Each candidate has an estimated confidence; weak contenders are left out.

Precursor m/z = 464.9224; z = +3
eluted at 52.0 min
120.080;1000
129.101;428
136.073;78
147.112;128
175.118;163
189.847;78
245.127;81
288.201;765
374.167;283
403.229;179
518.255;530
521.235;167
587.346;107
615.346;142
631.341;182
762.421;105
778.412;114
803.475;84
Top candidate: KIPFEFIDDIR
Match confidence: firm, 99%
Runners-up: none close
Modifications: none
Chemical formula: C66H101N15O18
Theoretical neutral mass: 1391.7449 Da
Intensity explained: 80%
Taxon: Caenorhabditis elegans
Order taken from the database: K1-E5
Fragment matches:
120.080 → imm F
288.201 → y2
518.255 → y4
374.167 → PFE internal
631.341 → y5
403.229 → y3
521.235 → PFEF internal
175.118 → y1
615.346 → b5
778.412 → y6
762.421 → b6
245.127 → PF internal

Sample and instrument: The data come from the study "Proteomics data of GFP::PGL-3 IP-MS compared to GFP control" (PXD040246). Sample organism: Caenorhabditis elegans. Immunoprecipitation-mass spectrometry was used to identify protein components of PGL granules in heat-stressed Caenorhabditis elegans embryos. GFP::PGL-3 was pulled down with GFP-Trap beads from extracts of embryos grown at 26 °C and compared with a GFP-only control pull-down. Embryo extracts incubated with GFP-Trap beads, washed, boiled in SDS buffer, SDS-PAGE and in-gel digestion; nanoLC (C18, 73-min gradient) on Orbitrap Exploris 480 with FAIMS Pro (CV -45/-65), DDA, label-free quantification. Sample conditions: material: embryos; treatment: heat stress (26 °C); extract: GFP-Trap immunoprecipitation. The digestion used trypsin. Which instrument and fragmentation? Orbitrap Exploris 480 and HCD.